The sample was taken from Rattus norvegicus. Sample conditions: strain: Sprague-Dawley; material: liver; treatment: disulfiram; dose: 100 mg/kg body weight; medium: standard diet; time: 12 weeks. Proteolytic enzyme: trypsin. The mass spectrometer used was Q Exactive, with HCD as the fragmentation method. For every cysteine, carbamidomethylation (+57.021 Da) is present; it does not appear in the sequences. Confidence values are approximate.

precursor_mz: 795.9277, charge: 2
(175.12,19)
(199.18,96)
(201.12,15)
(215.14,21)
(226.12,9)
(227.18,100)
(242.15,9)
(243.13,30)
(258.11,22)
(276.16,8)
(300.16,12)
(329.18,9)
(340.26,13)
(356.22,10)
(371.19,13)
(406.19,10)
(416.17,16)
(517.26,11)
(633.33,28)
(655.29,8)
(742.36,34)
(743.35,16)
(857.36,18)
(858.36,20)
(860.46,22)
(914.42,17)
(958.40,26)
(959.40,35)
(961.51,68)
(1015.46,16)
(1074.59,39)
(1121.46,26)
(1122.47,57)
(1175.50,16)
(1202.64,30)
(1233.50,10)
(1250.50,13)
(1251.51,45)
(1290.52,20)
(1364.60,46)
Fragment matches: 175.12 (y1), 633.33 (y6), 860.46 (y8), 961.51 (y9), 1074.59 (y10), 1202.64 (y11), 517.26 (b5), 258.11 (b3-H2O), 371.19 (b4-H2O), 329.18 (internal SLQ)
Call: TSSLQITNIANATTR (prob. 0.90)
PTMs: none | Chemical formula: C65H115N21O25 | Calculated mass: 1589.8373 Da | Error: +2.2 ppm | Explained intensity: 25% | Bond coverage: 6 of 14 | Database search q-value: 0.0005 | Protein match: Hydroxyacyl-coenzyme A dehydrogenase, mitochondrial (Hadh, Q9WVK7) | Position in protein: 148-162 | Species: Rattus norvegicus | Precursor neutral mass: 1589.841 Da | Order taken from the database: T1-L4, N8-I9, A10-T14